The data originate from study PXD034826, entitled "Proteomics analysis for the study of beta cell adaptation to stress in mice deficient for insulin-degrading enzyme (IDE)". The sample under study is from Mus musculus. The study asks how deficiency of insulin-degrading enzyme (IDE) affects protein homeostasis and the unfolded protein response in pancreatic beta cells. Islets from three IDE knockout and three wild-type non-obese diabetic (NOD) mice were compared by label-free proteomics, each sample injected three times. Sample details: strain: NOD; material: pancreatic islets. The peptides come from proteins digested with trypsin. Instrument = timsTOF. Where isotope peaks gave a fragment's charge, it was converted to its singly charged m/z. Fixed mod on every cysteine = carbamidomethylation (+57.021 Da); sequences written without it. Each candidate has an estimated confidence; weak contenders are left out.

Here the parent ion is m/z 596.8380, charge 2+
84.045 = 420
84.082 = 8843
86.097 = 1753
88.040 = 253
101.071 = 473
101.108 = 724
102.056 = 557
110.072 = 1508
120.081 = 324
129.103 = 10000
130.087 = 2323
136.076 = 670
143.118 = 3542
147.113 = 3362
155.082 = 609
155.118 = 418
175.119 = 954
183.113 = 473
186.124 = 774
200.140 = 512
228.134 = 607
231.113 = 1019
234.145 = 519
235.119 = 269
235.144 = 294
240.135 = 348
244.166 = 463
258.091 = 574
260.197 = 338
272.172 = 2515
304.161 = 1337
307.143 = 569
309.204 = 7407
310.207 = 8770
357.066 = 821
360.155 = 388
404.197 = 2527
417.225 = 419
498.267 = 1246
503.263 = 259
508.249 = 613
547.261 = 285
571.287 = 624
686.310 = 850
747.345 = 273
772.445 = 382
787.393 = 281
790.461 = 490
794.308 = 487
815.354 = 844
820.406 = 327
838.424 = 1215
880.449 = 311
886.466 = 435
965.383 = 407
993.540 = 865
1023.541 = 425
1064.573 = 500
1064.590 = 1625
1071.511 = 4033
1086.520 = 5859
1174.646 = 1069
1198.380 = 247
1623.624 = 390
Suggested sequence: KALERPYTSK 0.90
Mods: none | Calculated monoisotopic mass: 1191.6612 Da | Mass error: +0.2 ppm | Share of listed intensity explained: 35% | Bonds covered: 5 of 9 | Protein match: N-acetylneuraminate-9-phosphate synthase (Nans, Q99J77) | Position in protein: 65-74 | Observed mass: 1191.661 Da | Order not shown by the fragments: E4-T8
Explained peaks: 84.045: E-H2O immonium, 84.082: K-NH3 immonium, 86.097: L/I immonium, 101.108: a1, 102.056: E immonium, 129.103: y1-H2O, 130.087: y1-NH3, 136.076: Y immonium, 147.113: y1, 183.113: b2-NH3, 200.140: b2, 234.145: y2, 880.449: y7, 993.540: y8, 1064.573: y9